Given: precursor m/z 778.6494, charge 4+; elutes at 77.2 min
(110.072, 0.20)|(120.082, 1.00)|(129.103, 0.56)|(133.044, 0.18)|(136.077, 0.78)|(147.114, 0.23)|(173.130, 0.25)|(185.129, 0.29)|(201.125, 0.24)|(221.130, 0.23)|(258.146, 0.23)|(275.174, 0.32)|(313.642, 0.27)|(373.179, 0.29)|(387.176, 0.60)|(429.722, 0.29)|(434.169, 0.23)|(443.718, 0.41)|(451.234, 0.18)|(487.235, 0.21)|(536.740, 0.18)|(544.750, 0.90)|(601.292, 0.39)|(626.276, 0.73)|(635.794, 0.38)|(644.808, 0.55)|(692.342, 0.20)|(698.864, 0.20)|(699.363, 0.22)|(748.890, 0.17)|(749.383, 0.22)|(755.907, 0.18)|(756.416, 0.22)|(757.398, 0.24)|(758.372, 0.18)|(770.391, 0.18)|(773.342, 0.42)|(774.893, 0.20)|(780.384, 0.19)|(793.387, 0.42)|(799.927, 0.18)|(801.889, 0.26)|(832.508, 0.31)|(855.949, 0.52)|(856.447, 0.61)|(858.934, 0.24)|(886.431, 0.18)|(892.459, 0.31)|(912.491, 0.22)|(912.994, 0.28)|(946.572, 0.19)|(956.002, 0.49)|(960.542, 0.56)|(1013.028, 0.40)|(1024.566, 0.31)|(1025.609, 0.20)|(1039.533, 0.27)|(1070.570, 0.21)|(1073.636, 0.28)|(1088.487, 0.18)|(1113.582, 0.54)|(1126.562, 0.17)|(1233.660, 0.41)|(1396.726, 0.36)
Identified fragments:
immonium H: 110.07
immonium F: 120.08
y1-H2O: 129.10
immonium C(cam): 133.04
immonium Y: 136.08
y1: 147.11
int IS-CO: 173.13
int IS: 201.13
y2-NH3: 258.15
y2: 275.17
b5++: 313.64
b6++: 387.18
b7++: 443.72
b8++: 487.24
b9++: 544.75
b10++: 601.29
b5: 626.28
b11++: 644.81
b12-H2O++: 692.34
y11++: 698.86
y11++ 13C: 699.36
b13++: 758.37
b6: 773.34
b14++: 801.89
y14++: 855.95
y14++ 13C: 856.45
b7: 886.43
y15++: 912.49
y15++ 13C: 912.99
y16++: 956.00
y8: 960.54
y9: 1073.64
b9: 1088.49
y19++: 1113.58
y10: 1233.66
y11: 1396.73
Top hit: KAC[Carbamidomethyl]EHFISDLSINSLYC[Carbamidomethyl]LSDEKLIQK
Estimated probability: 99%
Chemical formula: C136H219N35O44S2; Theoretical neutral mass: 3110.5417 Da; Precursor mass error: +8.6 ppm; Explained intensity: 67%; Bond coverage: 16 of 25; Taxon: Homo sapiens; Neutral mass: 3110.568 Da; Order taken from the database: K1-H5, S19-I24

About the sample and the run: Sample origin: Homo sapiens. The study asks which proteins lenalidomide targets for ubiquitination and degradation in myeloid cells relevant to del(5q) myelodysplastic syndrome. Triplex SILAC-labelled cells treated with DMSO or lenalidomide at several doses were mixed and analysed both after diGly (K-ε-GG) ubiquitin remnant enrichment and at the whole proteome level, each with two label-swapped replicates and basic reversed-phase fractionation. Recorded for this sample: extract: whole proteome; method: triplex SILAC (light/medium/heavy), basic reversed-phase fractionation, Q Exactive; silac mix: light DMSO, medium lenalidomide 1 uM, heavy lenalidomide 10 uM; fraction: 19. Protease: trypsin. Frag. method: HCD.